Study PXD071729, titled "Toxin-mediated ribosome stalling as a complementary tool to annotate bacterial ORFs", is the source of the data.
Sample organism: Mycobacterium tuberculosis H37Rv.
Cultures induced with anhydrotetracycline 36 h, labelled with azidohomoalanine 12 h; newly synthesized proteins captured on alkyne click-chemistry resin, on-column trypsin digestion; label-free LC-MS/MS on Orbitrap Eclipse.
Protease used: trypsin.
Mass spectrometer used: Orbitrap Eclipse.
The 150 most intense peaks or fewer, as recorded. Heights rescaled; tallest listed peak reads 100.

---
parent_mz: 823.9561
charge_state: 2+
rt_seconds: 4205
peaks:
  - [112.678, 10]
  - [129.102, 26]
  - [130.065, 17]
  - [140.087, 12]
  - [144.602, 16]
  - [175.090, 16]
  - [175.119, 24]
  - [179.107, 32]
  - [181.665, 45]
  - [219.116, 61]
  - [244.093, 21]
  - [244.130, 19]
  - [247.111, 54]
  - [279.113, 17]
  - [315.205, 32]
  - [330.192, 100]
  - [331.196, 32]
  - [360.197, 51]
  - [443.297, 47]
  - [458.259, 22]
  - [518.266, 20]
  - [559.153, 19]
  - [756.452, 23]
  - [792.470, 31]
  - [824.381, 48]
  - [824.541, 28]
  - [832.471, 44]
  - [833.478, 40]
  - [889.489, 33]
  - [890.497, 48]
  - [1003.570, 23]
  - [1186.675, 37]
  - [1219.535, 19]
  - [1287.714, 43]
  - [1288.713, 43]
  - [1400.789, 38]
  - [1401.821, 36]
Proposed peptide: M[+15.9949]VLTTETVVVDKPAK
Estimated probability: 90%
Calculated mass: 1645.8961 Da
Mass error: +1.0 ppm
Cleavages seen: 6 of 14
Protein: Chaperonin GroEL 1 (groEL1, P9WPE9)
Assignments: {"315.205": "y3", "443.297": "y4", "756.452": "y7", "1186.675": "y11", "1287.714": "y12", "1400.789": "y13", "247.111": "b2", "360.197": "b3", "129.102": "y1-H2O", "219.116": "a2", "1288.713": "y12 M+1"}